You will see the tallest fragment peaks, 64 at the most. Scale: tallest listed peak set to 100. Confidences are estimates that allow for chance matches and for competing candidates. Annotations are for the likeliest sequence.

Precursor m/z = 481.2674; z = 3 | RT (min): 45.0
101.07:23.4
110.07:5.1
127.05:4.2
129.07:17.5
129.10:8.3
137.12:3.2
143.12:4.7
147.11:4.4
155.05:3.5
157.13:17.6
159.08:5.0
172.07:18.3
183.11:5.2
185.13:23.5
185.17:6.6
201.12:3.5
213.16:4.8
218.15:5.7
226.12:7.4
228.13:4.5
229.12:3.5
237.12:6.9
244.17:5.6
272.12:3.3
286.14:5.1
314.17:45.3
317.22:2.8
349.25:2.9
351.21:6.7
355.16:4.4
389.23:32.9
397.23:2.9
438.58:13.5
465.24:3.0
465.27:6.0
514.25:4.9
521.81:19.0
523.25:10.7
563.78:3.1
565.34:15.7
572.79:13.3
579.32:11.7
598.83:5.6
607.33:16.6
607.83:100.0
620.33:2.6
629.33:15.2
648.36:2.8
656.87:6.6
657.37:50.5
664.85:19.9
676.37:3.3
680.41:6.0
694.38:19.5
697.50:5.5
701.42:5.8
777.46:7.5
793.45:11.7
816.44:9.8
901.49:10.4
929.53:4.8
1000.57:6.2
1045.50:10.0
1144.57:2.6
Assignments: y1 +K (147.11), y2 +P (244.17), y8 (1045.50), y8(2+) (523.25), y9 +V (1144.57), y9(2+) (572.79), y10(2+) +I (629.33), y11(2+) +A (664.85), b2 +IA (185.13), y1-18 (129.10), y8-18(2+) (514.25), y9-18(2+) (563.78), y10-18(2+) (620.33), a2 (157.13)
Sequences that fit:
  IAIVSDDKC(nem)KPK, highly likely
Molecular formula: C63H108N16O20S
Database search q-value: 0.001
Protein's organism: Drosophila melanogaster

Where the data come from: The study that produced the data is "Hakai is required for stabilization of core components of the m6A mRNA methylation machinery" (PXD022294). The sample was obtained from Drosophila melanogaster. Recorded for this sample: strain: S2R+; material: cells; silac mix: Hakai knockdown (heavy) vs lacZ control knockdown (light), forward. The proteins underwent trypsin digestion. Fragmentation by HCD; spectra measured on Q Exactive Plus.